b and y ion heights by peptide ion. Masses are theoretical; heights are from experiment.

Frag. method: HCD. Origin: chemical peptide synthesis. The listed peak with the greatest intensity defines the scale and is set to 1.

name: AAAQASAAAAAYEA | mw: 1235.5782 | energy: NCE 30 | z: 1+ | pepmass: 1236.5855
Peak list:
214.119(0.18) = b3
342.177(0.45) = b4
413.214(0.21) = b5
500.246(0.48) = b6
571.283(1.00) = b7
642.321(0.98) = b8
713.358(0.96) = b9
784.395(0.37) = b10

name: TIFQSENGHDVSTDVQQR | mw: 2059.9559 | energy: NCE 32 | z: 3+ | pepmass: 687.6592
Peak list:
175.119(0.09) = y1
215.139(0.51) = b2
303.178(0.07) = y2
362.207(0.04) = b3
431.236(0.13) = y3
530.305(0.35) = y4
592.786(0.13) = y10 2+
621.297(0.07) = y11 2+
645.331(0.11) = y5
678.319(0.15) = y12 2+
742.840(0.09) = y13 2+
746.379(0.14) = y6
786.356(0.76) = y14 2+
833.411(0.53) = y7
850.385(0.15) = y15 2+
923.919(1.00) = y16 2+
932.480(0.24) = y8
980.461(0.01) = y17 2+
1047.506(0.32) = y9
1184.565(0.09) = y10
1241.587(0.09) = y11
1355.630(0.05) = y12
1484.672(0.01) = y13
1571.704(0.06) = y14

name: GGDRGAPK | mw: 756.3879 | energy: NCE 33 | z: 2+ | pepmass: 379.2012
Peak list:
115.050(0.02) = b2
147.113(0.15) = y1
244.166(0.25) = y2
257.622(0.03) = b6 2+
264.666(0.03) = y5 2+
306.148(0.08) = b7 2+
315.203(0.01) = y3
350.690(0.03) = y7 2+
372.224(0.02) = y4
386.178(0.08) = b4
443.200(0.12) = b5
514.237(1.00) = b6
611.290(0.01) = b7
643.352(0.02) = y6

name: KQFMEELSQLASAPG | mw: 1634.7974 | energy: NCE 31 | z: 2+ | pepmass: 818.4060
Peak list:
173.092(1.00) = y2
244.129(0.10) = y3
453.723(0.03) = b7 2+
497.239(0.03) = b8 2+
535.270(0.03) = b4
561.268(0.05) = b9 2+
617.810(0.03) = b10 2+
664.312(0.04) = b5
793.355(0.06) = b6
906.439(0.07) = b7
993.471(0.04) = b8
1121.530(0.12) = b9
1234.614(0.04) = b10
1305.651(0.03) = b11
1463.720(0.06) = b13

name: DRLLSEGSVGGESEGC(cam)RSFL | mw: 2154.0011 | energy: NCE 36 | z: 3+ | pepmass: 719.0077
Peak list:
132.102(0.31) = y1
272.135(0.09) = b2
279.170(0.08) = y2
385.219(0.08) = b3
386.203(0.08) = b7 2+
478.219(0.05) = y8 2+
498.303(0.20) = b4
522.303(0.15) = y4
585.336(0.14) = b5
682.334(0.20) = y5
714.378(0.28) = b6
739.356(1.00) = y6
771.400(0.33) = b7
858.432(0.97) = b8
868.398(0.41) = y7
895.410(0.13) = b17 2+
938.926(0.13) = b18 2+
955.430(0.76) = y8
957.500(0.41) = b9
1014.521(0.19) = b10
1071.543(0.21) = b11
1084.473(0.13) = y9
1141.494(0.17) = y10
1198.516(0.46) = y11
1200.585(0.17) = b12

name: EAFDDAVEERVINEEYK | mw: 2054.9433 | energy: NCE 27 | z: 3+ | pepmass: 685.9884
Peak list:
147.113(0.04) = y1
201.087(0.13) = b2
310.176(0.11) = y2
348.155(0.02) = b3
439.219(0.02) = y3
525.783(0.03) = y8 2+
568.261(0.01) = y4
590.304(0.14) = y9 2+
654.825(0.53) = y10 2+
682.304(0.07) = y5
704.359(0.51) = y11 2+
739.878(0.52) = y12 2+
795.388(0.04) = y6
797.391(0.68) = y13 2+
854.905(1.00) = y14 2+
894.457(0.01) = y7
928.439(0.63) = y15 2+
963.958(0.06) = y16 2+

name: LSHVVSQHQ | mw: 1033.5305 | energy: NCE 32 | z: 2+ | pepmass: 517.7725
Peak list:
147.076(1.00) = y1
201.123(0.14) = b2
250.117(0.43) = y4 2+
284.135(0.56) = y2
338.182(0.59) = b3
412.194(0.09) = y3
417.714(0.57) = y7 2+
437.251(0.21) = b4
444.738(0.12) = b8 2+
461.230(0.28) = y8 2+
499.226(0.32) = y4
536.319(0.15) = b5
598.294(0.70) = y5
697.363(0.42) = y6
751.410(0.09) = b7
834.422(0.14) = y7
888.469(0.13) = b8

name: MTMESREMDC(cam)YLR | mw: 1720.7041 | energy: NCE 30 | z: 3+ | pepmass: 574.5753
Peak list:
175.119(0.06) = y1
233.095(0.14) = b2
288.203(0.01) = y2
451.266(0.02) = y3
571.758(0.02) = y8 2+
611.297(0.18) = y4
615.274(0.28) = y9 2+
679.795(0.32) = y10 2+
726.324(0.04) = y5
736.312(0.02) = b6
745.315(1.00) = y11 2+
795.839(0.96) = y12 2+
857.364(0.01) = y6
986.407(0.01) = y7

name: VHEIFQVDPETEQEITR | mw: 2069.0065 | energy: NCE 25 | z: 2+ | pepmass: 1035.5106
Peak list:
175.119(0.04) = y1
237.135(0.40) = b2
276.167(0.05) = y2
366.177(0.60) = b3
389.251(0.04) = y3
479.261(0.44) = b4
518.293(0.03) = y4
626.330(0.27) = b5
646.352(0.07) = y5
754.388(0.36) = b6
775.394(0.04) = y6
853.457(0.50) = b7
876.442(0.07) = y7
917.447(0.02) = y15 2+
968.484(0.59) = b8
985.976(0.12) = y16 2+
1005.485(0.02) = y8
1102.537(1.00) = y9
1194.579(0.03) = b10
1217.564(0.63) = y10
1316.633(0.30) = y11
1424.669(0.01) = b12
1444.691(0.21) = y12
1591.760(0.33) = y13
1704.844(0.14) = y14
1794.854(0.01) = b15
1833.886(0.13) = y15

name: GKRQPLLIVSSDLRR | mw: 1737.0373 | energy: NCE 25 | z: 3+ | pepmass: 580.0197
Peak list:
175.119(0.53) = y1
222.656(1.00) = y3 2+
340.714(0.07) = b6 2+
342.225(0.09) = b3
367.201(0.09) = y6 2+
397.256(0.28) = b7 2+
416.735(0.16) = y7 2+
453.798(0.53) = b8 2+
473.277(0.09) = y8 2+
503.332(0.28) = b9 2+
546.848(0.09) = b10 2+
634.888(0.14) = y11 2+
646.363(0.16) = y5
647.878(0.05) = b12 2+
680.420(0.07) = b6
698.917(0.21) = y12 2+
704.420(0.05) = b13 2+
733.395(0.21) = y6
782.470(0.56) = b14 2+
793.504(0.09) = b7
832.464(0.16) = y7
906.588(0.09) = b8
1294.748(0.23) = b12

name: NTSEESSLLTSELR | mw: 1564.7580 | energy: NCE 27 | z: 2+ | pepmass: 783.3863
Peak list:
175.119(0.14) = y1
216.098(1.00) = b2
288.203(0.21) = y2
303.130(0.08) = b3
417.246(0.09) = y3
432.173(0.10) = b4
504.278(0.38) = y4
561.215(0.11) = b5
605.325(0.70) = y5
648.247(0.05) = b6
718.409(0.60) = y6
735.279(0.02) = b7
831.493(0.22) = y7
848.363(0.03) = b8
918.525(0.29) = y8
961.447(0.02) = b9
1005.557(0.44) = y9
1134.600(0.24) = y10
1263.643(0.11) = y11
1350.675(0.17) = y12

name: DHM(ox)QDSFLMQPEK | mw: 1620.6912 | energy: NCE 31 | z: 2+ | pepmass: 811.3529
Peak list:
147.113(0.11) = y1
253.093(0.71) = b2
276.155(0.05) = y2
373.208(1.00) = y3
400.129(0.14) = b3
439.161(0.01) = b7 2+
501.267(0.11) = y4
528.187(0.07) = b4
632.307(0.13) = y5
643.214(0.09) = b5
730.246(0.04) = b6
745.391(0.09) = y6
753.839(0.24) = y12 2+
877.315(0.08) = b7
892.460(0.05) = y7
979.492(0.14) = y8
990.399(0.18) = b8
1094.519(0.15) = y9
1121.439(0.13) = b9
1222.577(0.20) = y10
1249.498(0.19) = b10
1369.613(0.20) = y11

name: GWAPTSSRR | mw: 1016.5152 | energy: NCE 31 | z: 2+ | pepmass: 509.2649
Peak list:
175.119(0.25) = y1
244.108(0.77) = b2
303.670(0.01) = y5 2+
315.145(0.12) = b3
352.196(1.00) = y6 2+
387.714(0.55) = y7 2+
418.252(0.02) = y3
480.754(0.06) = y8 2+
505.284(0.04) = y4
606.332(0.05) = y5
703.385(0.46) = y6
774.422(0.14) = y7
843.411(0.08) = b8

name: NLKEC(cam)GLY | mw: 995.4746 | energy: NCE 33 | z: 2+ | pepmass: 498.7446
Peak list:
182.081(1.00) = y1
228.134(0.10) = b2
295.165(0.06) = y2
351.666(0.02) = b6 2+
356.229(0.02) = b3
485.272(0.06) = b4
512.217(0.03) = y4
645.302(0.03) = b5
702.324(0.38) = b6
769.355(0.26) = y6
815.408(0.13) = b7
882.439(0.03) = y7